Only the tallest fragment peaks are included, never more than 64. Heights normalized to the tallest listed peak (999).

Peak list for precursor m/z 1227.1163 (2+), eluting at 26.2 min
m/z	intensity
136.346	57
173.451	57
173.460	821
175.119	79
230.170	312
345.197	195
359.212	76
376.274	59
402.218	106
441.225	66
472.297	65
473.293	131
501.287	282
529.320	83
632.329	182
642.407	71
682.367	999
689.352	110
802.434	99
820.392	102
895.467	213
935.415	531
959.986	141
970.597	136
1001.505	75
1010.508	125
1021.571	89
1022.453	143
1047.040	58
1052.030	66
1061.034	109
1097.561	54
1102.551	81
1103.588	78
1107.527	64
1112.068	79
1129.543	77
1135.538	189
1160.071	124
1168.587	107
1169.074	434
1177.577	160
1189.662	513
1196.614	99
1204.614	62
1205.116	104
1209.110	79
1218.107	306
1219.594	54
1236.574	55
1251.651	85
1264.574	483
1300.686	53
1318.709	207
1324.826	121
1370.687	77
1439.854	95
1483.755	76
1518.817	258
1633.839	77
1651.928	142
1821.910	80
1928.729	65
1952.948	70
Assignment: [+229.1629]-DGVMGMN[+0.9840]SIEPAK[+229.1629]ETTTNV
Certainty: 99%
Also possible: n/a
PTMs: a TMT 6/10/11-plex tag on the N-terminus, deamidation on N7 and a TMT 6/10/11-plex tag on K13
Monoisotopic mass: 2452.2231 Da
Precursor error: -2.1 ppm
Bond coverage: 16 of 18
From protein: Solute carrier family 2, facilitated glucose transporter member 14 (SLC2A14, Q8TDB8)
Location: 502-520
Taxon: Homo sapiens
Measured neutral mass: 2452.218 Da
Peak identities: b7 at 935.415, y9 at 1189.662, b10 at 1264.574, cleaved tag at 230.170, p-H2O²⁺ at 1218.107, b3 at 501.287, y12 at 1518.817, b13²⁺ at 895.467, y10 at 1318.709, b1 at 345.197, b9 at 1135.538, b4 at 632.329, b8 at 1022.453, b14²⁺ at 959.986, a3 at 473.293, b15²⁺ at 1010.508, b18-NH3²⁺ at 1160.071, b5 at 689.352, b16²⁺ at 1061.034, b18²⁺ at 1168.587, b2 at 402.218, b6 at 820.392, y7 at 1021.571, b17-H2O²⁺ at 1102.551, y15 at 1821.910, y13 at 1633.839, b15-H2O²⁺ at 1001.505, y16 at 1952.948, b16-H2O²⁺ at 1052.030, a10 at 1236.574, y10-H2O at 1300.686

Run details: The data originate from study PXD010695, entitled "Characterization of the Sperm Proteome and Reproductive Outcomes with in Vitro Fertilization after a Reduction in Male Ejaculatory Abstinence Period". The sample comes from Homo sapiens. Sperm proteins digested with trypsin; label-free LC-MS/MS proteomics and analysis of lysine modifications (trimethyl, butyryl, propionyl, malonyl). Sample details: material: sperm from semen; clinical group: normal. Digested with trypsin. Acquisition details: instrument Orbitrap Fusion, fragmentation HCD.